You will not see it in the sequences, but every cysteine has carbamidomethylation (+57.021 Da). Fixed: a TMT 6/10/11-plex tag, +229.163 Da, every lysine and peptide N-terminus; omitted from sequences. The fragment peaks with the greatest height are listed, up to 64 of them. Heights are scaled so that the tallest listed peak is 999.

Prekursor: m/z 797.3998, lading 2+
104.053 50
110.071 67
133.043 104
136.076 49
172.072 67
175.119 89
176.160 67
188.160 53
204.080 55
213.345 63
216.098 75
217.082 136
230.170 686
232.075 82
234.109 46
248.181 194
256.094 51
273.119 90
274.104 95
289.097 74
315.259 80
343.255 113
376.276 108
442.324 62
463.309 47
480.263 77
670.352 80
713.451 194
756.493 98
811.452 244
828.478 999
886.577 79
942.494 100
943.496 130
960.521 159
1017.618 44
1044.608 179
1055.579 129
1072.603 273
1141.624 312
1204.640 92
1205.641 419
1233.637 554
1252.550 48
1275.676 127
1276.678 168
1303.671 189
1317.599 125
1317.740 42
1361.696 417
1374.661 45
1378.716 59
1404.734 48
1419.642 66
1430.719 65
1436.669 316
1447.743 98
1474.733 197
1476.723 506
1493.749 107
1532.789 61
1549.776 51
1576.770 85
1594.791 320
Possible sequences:
  IVRDDMLCAGNT [0.99]
Elemental formula: C62[13C]4H113N18[15N]O22S2; Explained intensity: 45%; Backbone bonds with an ion: 9 of 11; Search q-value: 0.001; Peptide ends: one end was not made by the enzyme; Residues the ladder does not order: R3-D4, C8-A9
Marked peaks: 104.05 -> immonium M | 133.04 -> immonium C(cam) | 216.10 -> y2-H2O | 217.08 -> y2-NH3 | 230.17 -> intact tag | 234.11 -> y2 | 273.12 -> y3-H2O | 274.10 -> y3-NH3 | 289.10 -> internal-CAG | 315.26 -> a1 | 343.26 -> b1 | 442.32 -> b2 | 480.26 -> b6 2+ | 713.45 -> b4 | 811.45 -> b5-NH3 | 828.48 -> b5 | 942.49 -> b6-NH3 | 1044.61 -> a7 | 1055.58 -> b7-NH3 | 1072.60 -> b7 | 1275.68 -> a9 | 1276.68 -> a9 M+1 | 1303.67 -> b9 | 1474.73 -> b11

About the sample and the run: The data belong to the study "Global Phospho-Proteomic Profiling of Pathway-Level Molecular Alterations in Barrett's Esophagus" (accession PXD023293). Origin (species): Homo sapiens. The sample: material: esophageal biopsy; multiplexed: Barrett's esophagus, paired adjacent normal and non-Barrett's control biopsies. The proteins were cleaved with trypsin. The peptides were measured on Q Exactive HF-X. These are deconvoluted peaks, so an ion of higher charge, the precursor included, can appear at its 1+ m/z.